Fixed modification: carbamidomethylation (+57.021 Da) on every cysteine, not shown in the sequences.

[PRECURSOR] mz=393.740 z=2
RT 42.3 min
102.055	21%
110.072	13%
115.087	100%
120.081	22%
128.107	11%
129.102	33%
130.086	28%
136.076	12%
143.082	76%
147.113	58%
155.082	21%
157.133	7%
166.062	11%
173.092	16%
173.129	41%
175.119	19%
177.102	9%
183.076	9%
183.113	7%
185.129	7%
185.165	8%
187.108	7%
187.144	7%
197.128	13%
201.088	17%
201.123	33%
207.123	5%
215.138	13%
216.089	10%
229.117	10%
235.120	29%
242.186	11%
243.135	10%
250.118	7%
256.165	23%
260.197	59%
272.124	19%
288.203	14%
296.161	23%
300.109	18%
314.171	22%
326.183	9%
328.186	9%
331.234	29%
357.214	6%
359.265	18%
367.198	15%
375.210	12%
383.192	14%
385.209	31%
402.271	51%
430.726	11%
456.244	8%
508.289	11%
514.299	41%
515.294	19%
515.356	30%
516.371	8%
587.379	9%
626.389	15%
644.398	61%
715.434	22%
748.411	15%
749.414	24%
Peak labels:
a2: 115.087
b2: 143.082
y6: 644.398
y2: 260.197
y1: 147.113
y1-H2O: 129.102
int. AEAL: 385.209
y5: 515.356
y3: 331.234
y1-NH3: 130.086
int. ALA: 256.165
int. EAL-H2O: 296.161
int. EAL: 314.171
y7: 715.434
imm E: 102.055
b3: 272.124
y6-H2O: 626.389
y2-H2O: 242.186
b5: 456.244
Candidate peptides:
1. AAEALALK, probability 0.95
Modified residues: none
Chemical formula: C35H63N9O11
Explained intensity: 50%
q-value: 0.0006
Organism: Mus musculus
Residues the ladder does not order: A4-L5

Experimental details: Species in the dataset: Homo sapiens and Mus musculus. Sample details: material: pancreatic islets. Enzyme used for proteolysis: trypsin. The measurements used Q Exactive as the mass spectrometer and HCD for fragmentation.